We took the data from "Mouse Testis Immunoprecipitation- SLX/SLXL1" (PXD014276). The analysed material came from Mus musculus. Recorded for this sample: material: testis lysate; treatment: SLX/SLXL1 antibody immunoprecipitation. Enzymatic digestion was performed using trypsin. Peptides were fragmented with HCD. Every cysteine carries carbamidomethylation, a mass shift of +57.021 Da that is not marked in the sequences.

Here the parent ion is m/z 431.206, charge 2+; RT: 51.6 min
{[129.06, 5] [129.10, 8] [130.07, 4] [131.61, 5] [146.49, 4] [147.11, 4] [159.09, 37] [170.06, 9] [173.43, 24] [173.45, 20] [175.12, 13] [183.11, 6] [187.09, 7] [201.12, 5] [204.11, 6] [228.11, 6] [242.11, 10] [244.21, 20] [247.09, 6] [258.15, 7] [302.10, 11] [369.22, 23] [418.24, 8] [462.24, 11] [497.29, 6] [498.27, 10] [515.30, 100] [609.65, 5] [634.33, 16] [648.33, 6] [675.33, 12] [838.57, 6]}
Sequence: WCPGSVR
How sure: 0.98
Alternative assignments: none close
Modifications: only the fixed ones; Theoretical neutral mass: 860.3963 Da; Explained intensity: 48%; Backbone bonds with an ion: 4 of 6; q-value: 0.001; Species: Mus musculus; Order not fixed by the main ion series: G4-V6
What each peak is:
{[129.06, 5][?] [129.10, 8][?] [130.07, 4][?] [131.61, 5][?] [146.49, 4][?] [147.11, 4][?] [159.09, 37][immonium W] [170.06, 9][?] [173.43, 24][?] [173.45, 20][?] [175.12, 13][y1] [183.11, 6][?] [187.09, 7][?] [201.12, 5][?] [204.11, 6][?] [228.11, 6][?] [242.11, 10][int. PGS] [244.21, 20][?] [247.09, 6][?] [258.15, 7][y5^2] [302.10, 11][?] [369.22, 23][?] [418.24, 8][y4] [462.24, 11][?] [497.29, 6][y5-18] [498.27, 10][y5-17] [515.30, 100][y5] [609.65, 5][?] [634.33, 16][?] [648.33, 6][?] [675.33, 12][y6] [838.57, 6][?]}